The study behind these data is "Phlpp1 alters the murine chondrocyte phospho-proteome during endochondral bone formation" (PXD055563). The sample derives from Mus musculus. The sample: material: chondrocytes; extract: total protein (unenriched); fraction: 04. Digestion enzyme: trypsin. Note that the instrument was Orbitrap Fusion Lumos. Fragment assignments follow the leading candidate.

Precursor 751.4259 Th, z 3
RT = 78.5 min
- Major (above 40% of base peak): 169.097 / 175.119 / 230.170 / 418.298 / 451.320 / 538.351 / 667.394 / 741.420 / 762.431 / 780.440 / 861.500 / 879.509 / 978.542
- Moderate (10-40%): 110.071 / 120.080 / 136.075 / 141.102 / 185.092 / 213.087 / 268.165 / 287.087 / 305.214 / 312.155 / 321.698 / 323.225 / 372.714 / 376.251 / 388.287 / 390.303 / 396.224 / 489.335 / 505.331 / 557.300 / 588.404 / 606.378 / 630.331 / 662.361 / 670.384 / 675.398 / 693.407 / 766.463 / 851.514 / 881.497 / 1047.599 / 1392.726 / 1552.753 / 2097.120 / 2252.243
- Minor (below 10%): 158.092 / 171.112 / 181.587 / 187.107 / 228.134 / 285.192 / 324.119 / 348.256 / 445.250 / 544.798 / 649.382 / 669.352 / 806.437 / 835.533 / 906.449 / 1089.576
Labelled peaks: 451.320 (y(1) +K(+304.21)), 538.351 (y(2) +S), 667.394 (y(3) +E), 766.463 (y(4) +V), 881.497 (y(5) +D), 978.542 (y(6) +P), 418.298 (b(1) +(+304.21)-L), 505.331 (b(2) +S), 606.378 (b(3) +T), 693.407 (b(4) +S), 780.440 (b(5) +S), 879.509 (b(6) +V), 1047.599 (b(8) +PA), 649.382 (y(3)-18), 1089.576 (y(7)-17), 544.798 (y(7)-18(2+)), 675.398 (b(4)-18), 762.431 (b(5)-18), 861.500 (b(6)-18), 390.303 (a(1)), 851.514 (a(6)), 141.102 (internal PA-28), 169.097 (internal PA), 171.112 (internal AV), 185.092 (internal PD-28), 187.107 (internal SV), 213.087 (internal PD), 228.134 (internal VQ), 268.165 (internal VPA), 312.155 (internal PDV), 396.224 (internal PAVQ), 305.214 (whole tag)
Sequence: (+304.21)-LSTSSVPAVQPDVESK(+304.21) [confident]
Chemical formula: C86[13C]14H168N20[15N]4O33
Bonds covered: 13 of 15
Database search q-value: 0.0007
From protein: Large ribosomal subunit protein uL18m (Mrpl18, Q9CQL5)
Protein positions: 24-39
Taxon: Mus musculus
Measured neutral mass: 2251.256 Da
Specificity: one end was not made by the enzyme
Order taken from the database: P7-A8, V9-Q10